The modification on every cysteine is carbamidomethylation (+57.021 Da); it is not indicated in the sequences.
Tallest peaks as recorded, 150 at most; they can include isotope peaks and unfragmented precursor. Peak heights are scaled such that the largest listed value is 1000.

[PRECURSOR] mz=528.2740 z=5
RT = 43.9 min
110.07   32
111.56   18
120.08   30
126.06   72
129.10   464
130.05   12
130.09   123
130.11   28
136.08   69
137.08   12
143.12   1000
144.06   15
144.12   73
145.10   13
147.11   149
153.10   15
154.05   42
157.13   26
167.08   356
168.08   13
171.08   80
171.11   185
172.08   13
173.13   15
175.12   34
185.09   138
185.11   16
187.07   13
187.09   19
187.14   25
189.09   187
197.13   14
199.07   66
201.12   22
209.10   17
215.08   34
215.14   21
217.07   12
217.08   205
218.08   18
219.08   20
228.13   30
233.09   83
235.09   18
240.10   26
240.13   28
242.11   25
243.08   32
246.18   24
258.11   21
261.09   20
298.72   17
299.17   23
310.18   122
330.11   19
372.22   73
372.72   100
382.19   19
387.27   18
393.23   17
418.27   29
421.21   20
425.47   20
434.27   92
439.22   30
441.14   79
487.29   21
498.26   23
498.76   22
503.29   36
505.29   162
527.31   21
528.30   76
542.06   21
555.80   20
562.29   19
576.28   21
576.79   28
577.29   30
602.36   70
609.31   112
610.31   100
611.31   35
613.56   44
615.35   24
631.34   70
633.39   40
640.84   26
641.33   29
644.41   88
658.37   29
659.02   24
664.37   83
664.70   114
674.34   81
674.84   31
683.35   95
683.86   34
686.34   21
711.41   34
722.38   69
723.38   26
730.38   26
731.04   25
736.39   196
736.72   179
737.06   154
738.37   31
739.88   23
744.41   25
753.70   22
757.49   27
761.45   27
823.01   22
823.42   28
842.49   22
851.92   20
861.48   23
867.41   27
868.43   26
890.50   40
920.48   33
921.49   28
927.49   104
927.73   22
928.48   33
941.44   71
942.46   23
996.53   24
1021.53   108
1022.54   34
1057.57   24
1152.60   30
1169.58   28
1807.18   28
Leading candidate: GIEMSEVRLNLDKMMEQKSTAVK (0.99)
Chemical formula: C110H193N31O37S3 | Theoretical neutral mass: 2636.3336 Da | Share of listed intensity explained: 44% | Backbone bonds with an ion: 15 of 22 | Source protein: Dihydrolipoyl dehydrogenase, mitochondrial (DLD, P09622) | Protein positions: 110-132 | Protein's organism: Homo sapiens | Neutral mass: 2636.334 Da
Labelled peaks: 147.11 (y1), 246.18 (y2), 418.27 (y4), 505.29 (y5), 633.39 (y6), 761.45 (y7), 890.50 (y8), 1021.53 (y9), 1152.60 (y10), 576.79 (y10++), 640.84 (y11++), 631.34 (y16+++), 664.37 (y17+++), 736.39 (y19+++), 1169.58 (y20++), 171.11 (b2), 129.10 (y1-H2O), 130.09 (y1-NH3), 201.12 (y4-NH3++), 487.29 (y5-H2O), 744.41 (y7-NH3), 372.22 (y7-H2O++), 372.72 (y7-NH3++), 153.10 (b2-H2O), 143.12 (a2), 130.11 (y1-H2O 13C), 144.12 (a2 13C), 641.33 (y11++ 13C), 736.72 (y19+++ 13C), 737.06 (y19+++ 13C2), 1022.54 (y9 13C)

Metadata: Taxon: Homo sapiens. Protein cleavage by trypsin. Precursor fragmentation: HCD.